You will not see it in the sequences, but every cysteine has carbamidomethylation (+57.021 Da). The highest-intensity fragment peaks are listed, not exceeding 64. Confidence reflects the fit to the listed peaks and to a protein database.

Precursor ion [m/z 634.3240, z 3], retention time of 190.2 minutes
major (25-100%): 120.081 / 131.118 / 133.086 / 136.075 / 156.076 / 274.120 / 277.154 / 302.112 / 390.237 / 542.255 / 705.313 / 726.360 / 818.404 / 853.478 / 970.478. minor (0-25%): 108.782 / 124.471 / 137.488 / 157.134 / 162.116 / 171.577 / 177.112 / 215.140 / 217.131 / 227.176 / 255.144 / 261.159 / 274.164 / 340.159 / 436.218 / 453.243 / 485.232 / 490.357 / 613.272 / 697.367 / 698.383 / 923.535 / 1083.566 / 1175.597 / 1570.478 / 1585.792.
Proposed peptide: LCPGGQLPFLLYGTEVH 0.99
Mods: only the fixed ones
Protein's organism: Homo sapiens
Measured neutral mass: 1899.950 Da
Order not fixed by the main ion series: L1-C2, P3-Q6, P8-F9, T14-E15
Peak labels:
| m/z | ion |
|---|---|
| 705.313 | y6 |
| 542.255 | y5 |
| 120.081 | F immonium |
| 274.120 | b2 |
| 156.076 | y1 |
| 136.075 | Y immonium |
| 277.154 | LY internal |
| 726.360 | b7 |
| 390.237 | LLY internal |
| 818.404 | y7 |
| 970.478 | b9 |
| 613.272 | b6 |
| 340.159 | PGGQ internal |
| 1175.597 | y10 |
| 1083.566 | b10 |
| 255.144 | y2 |
| 453.243 | PGGQL internal |
| 261.159 | FL internal |
| 485.232 | y4 |
| 227.176 | LL internal |

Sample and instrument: Taxon: Homo sapiens. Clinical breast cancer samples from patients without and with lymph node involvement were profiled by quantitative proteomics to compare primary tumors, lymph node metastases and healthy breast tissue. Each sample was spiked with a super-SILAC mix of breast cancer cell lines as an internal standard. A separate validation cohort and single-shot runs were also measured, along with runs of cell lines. Frag. method: HCD.